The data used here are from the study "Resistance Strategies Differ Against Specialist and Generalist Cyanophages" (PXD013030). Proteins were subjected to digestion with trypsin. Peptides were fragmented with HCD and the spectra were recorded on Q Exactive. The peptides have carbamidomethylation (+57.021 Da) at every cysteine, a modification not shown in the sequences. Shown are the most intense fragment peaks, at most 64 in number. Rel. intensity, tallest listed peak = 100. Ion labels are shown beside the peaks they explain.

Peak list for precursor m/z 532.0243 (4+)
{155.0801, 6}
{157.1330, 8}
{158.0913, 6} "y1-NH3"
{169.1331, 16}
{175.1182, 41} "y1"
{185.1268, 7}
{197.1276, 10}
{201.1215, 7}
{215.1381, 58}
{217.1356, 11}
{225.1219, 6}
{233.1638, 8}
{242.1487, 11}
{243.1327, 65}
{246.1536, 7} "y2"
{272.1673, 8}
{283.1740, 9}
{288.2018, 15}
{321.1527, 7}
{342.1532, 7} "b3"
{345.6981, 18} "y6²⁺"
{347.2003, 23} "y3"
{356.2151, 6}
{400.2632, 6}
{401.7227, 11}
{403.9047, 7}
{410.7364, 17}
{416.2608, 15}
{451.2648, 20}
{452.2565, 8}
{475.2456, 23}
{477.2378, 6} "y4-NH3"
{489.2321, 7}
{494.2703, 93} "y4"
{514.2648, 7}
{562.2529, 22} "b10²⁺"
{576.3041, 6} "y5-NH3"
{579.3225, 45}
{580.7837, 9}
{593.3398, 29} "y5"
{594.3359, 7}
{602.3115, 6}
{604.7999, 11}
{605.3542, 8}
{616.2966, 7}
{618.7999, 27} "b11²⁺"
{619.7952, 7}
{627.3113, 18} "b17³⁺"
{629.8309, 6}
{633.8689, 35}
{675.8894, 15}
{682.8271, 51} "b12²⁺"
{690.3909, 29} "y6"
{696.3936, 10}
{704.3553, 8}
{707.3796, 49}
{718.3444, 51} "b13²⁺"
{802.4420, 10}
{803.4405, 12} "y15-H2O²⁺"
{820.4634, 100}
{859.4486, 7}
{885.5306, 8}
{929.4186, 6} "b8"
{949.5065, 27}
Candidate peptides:
- FGHCSLNIHGLQAPVFTAR	0.99
Mods: only the fixed ones; Molecular formula: C95H145N29O25S; Calculated mass: 2124.0687 Da; Error: -0.3 ppm; Precursor neutral mass: 2124.068 Da; Residues the ladder does not order: F1-H3, C4-I8, H9-G10